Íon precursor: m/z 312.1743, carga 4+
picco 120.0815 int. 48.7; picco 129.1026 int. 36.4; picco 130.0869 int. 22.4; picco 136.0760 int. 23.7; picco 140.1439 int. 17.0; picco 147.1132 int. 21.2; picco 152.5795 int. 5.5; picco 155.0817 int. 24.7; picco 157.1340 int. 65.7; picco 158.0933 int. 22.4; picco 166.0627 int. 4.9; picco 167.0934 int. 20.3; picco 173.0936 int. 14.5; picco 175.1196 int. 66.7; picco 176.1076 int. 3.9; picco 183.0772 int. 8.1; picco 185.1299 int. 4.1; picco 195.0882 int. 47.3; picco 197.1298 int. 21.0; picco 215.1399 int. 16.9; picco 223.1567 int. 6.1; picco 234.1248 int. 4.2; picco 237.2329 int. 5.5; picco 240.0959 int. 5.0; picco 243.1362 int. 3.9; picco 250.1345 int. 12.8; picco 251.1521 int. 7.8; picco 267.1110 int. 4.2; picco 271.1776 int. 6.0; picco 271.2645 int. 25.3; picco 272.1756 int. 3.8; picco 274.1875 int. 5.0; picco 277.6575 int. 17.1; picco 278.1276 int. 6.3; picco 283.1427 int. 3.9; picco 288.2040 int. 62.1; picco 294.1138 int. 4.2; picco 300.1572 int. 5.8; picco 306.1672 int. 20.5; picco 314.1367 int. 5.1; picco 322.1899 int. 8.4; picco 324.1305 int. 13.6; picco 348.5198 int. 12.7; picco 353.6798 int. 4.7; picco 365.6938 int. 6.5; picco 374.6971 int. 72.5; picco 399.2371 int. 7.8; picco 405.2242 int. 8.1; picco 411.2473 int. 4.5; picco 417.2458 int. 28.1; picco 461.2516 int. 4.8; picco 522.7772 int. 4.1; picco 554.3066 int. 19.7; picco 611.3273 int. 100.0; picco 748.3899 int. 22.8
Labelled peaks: y1 (175.1196), y2 (288.2040), y3 (417.2458), y4 (554.3066), y4^2 (277.6575), y5 (611.3273), y5^2 (306.1672), y6 (748.3899), y6^2 (374.6971), y6^3 (250.1345), b2 (185.1299), y1-17 (158.0933), y2-17 (271.1776), y3-18 (399.2371), y6-18^2 (365.6938), a2 (157.1340), internal HG-28 (167.0934), internal HG (195.0882), internal IE-28 (215.1399), internal LH-28 (223.1567), internal IE (243.1362), internal LH (251.1521), internal HE (267.1110), internal ALH (322.1899), internal GHE (324.1305)
Putative peptide: AIEALHGHELR (99%)
Formula: C54H88N18O16
Matched intensity: 64%
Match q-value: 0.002
Protein match: RNA-binding protein 14 (RBM14, Q96PK6)
Protein positions: 51-61
Organism: Homo sapiens
Stretches of unproven order: A1-I2, E3-L5

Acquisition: Biological source: Homo sapiens. Protease for the digest: trypsin. Fragmentation was carried out by HCD, with LTQ Orbitrap Elite as the instrument.